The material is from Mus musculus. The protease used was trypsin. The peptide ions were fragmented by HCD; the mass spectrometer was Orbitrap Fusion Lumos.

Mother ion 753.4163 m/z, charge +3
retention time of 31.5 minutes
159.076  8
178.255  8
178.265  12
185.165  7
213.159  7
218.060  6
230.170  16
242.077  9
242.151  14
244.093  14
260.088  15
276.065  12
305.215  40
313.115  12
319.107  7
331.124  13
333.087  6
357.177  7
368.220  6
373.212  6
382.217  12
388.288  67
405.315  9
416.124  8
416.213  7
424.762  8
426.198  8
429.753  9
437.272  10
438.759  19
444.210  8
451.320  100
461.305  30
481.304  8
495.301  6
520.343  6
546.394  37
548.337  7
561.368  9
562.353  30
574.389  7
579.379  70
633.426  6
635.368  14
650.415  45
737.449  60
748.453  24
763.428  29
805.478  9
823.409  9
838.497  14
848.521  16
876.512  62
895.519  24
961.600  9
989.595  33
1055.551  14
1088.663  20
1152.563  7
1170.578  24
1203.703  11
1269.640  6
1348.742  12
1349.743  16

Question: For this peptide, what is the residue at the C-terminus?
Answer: K (lysine).

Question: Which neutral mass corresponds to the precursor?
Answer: From (m/z − 1.00728) × 3 we get 2257.227 Da.

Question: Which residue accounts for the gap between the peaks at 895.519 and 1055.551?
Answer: Difference 160.032, in line with cysteine (C) with carbamidomethylation (residue mass 160.031).

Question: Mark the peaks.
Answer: int. GT (159.08), int. LV-CO (185.17), int. LV (213.16), int. C[+57.0215]G (218.06), int. SDG-H2O (242.08), int. GAL (242.15), int. DGA (244.09), int. SDG (260.09), int. DC[+57.0215] (276.07), cleaved tag (305.22), int. C[+57.0215]GT (319.11), int. SDGA (331.12), int. DC[+57.0215]G (333.09), int. DGAL (357.18), b6-H2O 2+ (429.75), b6 2+ (438.76), y1 (451.32), b7 2+ (495.30), int. K[+304.2071]S (520.34), b2 (546.39), y2-H2O (561.37), y2-NH3 (562.35), y2 (579.38), b3 (633.43), int. K[+304.2071]SD (635.37), y3 (650.42), y4 (737.45), b4 (748.45), b5 (805.48), y5 (838.50), a6 (848.52), b6 (876.51), y6 (895.52), a7 (961.60), b7 (989.60), y7 (1055.55), b8 (1088.66), y8-H2O (1152.56), y8 (1170.58), y9 (1269.64)

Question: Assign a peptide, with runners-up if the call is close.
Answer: LK[+304.2071]SDGALVDC[+57.0215]GTSAQK[+304.2071] (prob. 99%)

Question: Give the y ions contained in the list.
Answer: y1, y2, y3, y4, y5, y6, y7, y8 and y9.